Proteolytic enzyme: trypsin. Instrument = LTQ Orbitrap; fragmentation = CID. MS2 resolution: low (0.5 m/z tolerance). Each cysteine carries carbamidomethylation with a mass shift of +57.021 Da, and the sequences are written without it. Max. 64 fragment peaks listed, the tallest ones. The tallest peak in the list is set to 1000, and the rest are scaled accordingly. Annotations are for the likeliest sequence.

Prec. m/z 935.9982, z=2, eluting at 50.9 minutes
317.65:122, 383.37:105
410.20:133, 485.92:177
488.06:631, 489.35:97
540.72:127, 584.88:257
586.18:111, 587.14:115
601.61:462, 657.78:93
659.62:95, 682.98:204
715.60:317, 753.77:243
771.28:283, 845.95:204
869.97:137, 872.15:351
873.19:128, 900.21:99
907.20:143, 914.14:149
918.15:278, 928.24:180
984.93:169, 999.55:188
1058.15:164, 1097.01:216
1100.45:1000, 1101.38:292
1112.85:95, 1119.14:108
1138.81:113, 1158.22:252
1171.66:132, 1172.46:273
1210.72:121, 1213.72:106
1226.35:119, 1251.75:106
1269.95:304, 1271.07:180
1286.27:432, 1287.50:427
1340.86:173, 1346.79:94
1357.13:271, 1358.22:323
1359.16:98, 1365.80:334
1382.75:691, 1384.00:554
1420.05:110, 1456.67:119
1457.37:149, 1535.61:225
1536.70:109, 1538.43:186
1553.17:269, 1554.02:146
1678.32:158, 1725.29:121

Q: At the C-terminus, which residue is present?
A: The residue is lysine (K).

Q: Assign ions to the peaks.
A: 488.06 = y6 | 928.24 = y10 | 999.55 = y11 | 1100.45 = y12 | 1171.66 = y13 | 586.18 = y13++ | 1286.27 = y14 | 1456.67 = y16 | 584.88 = b6 | 771.28 = b8 | 872.15 = b9 | 1058.15 = b11 | 1535.61 = b16-H2O | 873.19 = b9 M+1 | 1101.38 = y12 M+1 | 1536.70 = b16-H2O M+1

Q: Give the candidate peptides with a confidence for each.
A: LADDVADATADVIIGLGGGK
ID confidence: firm, 99%

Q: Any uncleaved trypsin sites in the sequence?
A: Missed cleavages: none.

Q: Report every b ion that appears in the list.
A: b6, b8, b9 and b11.

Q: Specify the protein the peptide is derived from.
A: Glycerol dehydrogenase (C8U37_10421, A0A2T5INH3), residues 75 to 94.